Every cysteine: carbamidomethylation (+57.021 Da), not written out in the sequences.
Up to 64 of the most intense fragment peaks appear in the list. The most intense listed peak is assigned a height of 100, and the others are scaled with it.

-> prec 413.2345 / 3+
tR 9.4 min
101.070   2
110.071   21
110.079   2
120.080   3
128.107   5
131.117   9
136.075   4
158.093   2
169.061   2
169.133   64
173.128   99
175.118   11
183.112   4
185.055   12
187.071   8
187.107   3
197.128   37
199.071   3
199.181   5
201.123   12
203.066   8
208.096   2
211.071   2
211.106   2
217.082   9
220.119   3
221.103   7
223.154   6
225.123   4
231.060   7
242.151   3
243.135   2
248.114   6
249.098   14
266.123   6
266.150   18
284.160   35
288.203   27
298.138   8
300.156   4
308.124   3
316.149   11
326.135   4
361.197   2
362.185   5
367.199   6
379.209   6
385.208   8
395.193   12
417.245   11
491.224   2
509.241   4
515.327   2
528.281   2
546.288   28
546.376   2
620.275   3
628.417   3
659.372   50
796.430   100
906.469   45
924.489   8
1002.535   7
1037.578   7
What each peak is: imm. Q at 101.070; imm. H at 110.071; y_1-NH3 at 158.093; a_2 at 173.128; y_1 at 175.118; b_2-H2O at 183.112; b_2 at 201.123; internal LE-H2O at 225.123; internal IQ at 242.151; internal LE at 243.135; internal QH at 266.123; y_2 at 288.203; internal IQH at 379.209; y_3 at 417.245; y_4-H2O at 528.281; y_4 at 546.288; y_5 at 659.372; y_6 at 796.430; y_7 at 924.489; y_8 at 1037.578
Peptide: SLIQHLEEIR
ID confidence: confident, 99%
Molecular formula: C54H92N16O17
Error: -0.8 ppm
Intensity explained: 50%
Bonds covered: 8 of 9
Measured neutral mass: 1236.682 Da
Residues whose order the peaks leave open: S1-L2

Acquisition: Sample details: material: cells. The sample was digested using trypsin. The instrument used was Orbitrap Fusion Lumos.